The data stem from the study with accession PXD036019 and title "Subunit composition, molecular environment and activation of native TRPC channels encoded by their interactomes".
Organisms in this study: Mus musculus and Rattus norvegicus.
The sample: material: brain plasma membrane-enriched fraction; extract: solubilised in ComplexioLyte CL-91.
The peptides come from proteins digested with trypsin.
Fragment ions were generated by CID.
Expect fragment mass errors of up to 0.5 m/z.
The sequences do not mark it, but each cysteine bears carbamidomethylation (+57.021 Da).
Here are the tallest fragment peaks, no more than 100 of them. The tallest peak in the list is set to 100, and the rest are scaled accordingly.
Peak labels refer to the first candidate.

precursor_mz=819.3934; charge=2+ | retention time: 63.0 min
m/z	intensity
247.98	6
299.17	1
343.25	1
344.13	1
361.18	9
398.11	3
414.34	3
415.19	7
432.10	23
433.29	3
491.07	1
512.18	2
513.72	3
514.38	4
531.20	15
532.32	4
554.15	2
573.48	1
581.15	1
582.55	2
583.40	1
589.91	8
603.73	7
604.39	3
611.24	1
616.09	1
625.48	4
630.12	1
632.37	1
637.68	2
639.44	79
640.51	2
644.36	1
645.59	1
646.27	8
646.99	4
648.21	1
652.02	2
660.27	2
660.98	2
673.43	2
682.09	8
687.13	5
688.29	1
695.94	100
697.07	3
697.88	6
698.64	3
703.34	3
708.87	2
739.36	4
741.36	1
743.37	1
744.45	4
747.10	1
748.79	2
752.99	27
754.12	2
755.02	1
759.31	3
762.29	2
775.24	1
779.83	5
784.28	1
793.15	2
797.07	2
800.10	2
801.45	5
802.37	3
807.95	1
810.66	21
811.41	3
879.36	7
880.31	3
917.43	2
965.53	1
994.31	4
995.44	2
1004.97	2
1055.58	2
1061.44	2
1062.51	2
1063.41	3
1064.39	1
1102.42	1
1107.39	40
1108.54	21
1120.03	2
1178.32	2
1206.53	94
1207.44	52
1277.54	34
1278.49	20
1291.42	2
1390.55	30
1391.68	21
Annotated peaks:
mz,ion
247.98,y2
361.18,y3
432.10,y4
531.20,y5
759.31,y7
879.36,b8
994.31,b9
1107.39,b10
1206.53,b11
603.73,b11(2+)
1277.54,b12
639.44,b12(2+)
1390.55,b13
695.94,b13(2+)
752.99,b14(2+)
415.19,y4-NH3
810.66,precursor-H2O(2+)
433.29,y4 isotope
532.32,y5 isotope
880.31,b8 isotope
995.44,b9 isotope
1108.54,b10 isotope
1207.44,b11 isotope
1278.49,b12 isotope
1391.68,b13 isotope
Likeliest peptide: AAFSCDKVDIVAIND (confidence 99%)
Theoretical neutral mass: 1636.7767 Da
Mass error: -2.7 ppm
Bond coverage: 7 of 14
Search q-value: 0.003
Termini: one end was not made by the enzyme
Order not fixed by the main ion series: A1-V8